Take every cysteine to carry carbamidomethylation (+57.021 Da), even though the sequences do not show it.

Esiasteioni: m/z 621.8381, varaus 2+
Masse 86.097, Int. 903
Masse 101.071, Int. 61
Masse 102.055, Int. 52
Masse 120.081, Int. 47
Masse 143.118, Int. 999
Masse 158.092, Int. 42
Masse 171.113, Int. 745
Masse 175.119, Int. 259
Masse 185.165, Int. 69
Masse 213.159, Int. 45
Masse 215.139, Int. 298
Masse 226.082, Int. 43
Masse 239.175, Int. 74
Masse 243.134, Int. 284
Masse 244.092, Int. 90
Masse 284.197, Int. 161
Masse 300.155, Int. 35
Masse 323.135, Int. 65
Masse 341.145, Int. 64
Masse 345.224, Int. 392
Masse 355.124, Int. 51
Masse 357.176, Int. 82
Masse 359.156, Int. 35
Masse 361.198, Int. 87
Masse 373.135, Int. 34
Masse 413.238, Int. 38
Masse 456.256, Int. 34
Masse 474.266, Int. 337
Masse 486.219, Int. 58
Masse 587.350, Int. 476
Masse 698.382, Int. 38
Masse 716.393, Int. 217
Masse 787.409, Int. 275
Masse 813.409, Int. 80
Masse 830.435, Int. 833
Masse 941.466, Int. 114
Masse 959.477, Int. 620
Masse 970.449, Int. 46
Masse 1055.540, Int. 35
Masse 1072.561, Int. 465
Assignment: AVLENELEGIR - 99%
Modifications: none
Mass error: +0.1 ppm
Matched intensity: 91%
Backbone bonds with an ion: 8 of 10
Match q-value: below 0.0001
Protein: 2-amino-3-ketobutyrate coenzyme A ligase, mitochondrial (gcat, A0A8P4GJ67)
Protein positions: 37-47
Protein's organism: Dicentrarchus labrax
Neutral mass: 1241.662 Da
Order not shown by the fragments: A1-V2, G9-I10
Peak assignments: 175.119 (y1); 345.224 (y3); 474.266 (y4); 587.350 (y5); 716.393 (y6); 830.435 (y7); 959.477 (y8); 1072.561 (y9); 171.113 (b2); 284.197 (b3); 413.238 (b4); 158.092 (y1-NH3); 456.256 (y4-H2O); 698.382 (y6-H2O); 813.409 (y7-NH3); 941.466 (y8-H2O); 1055.540 (y9-NH3); 143.118 (a2); 185.165 (internal-VL-CO); 213.159 (internal-VL); 215.139 (internal-LE-CO); 226.082 (internal-EN-H2O); 243.134 (internal-LE); 244.092 (internal-EN); 300.155 (internal-LEG); 355.124 (internal-ENE-H2O); 357.176 (internal-LEN); 373.135 (internal-ENE); 486.219 (internal-LENE); 86.097 (immonium L/I); 102.055 (immonium E)

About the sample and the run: The sample was taken from Dicentrarchus labrax. Protein digestion was performed with trypsin. Data acquired on Q Exactive.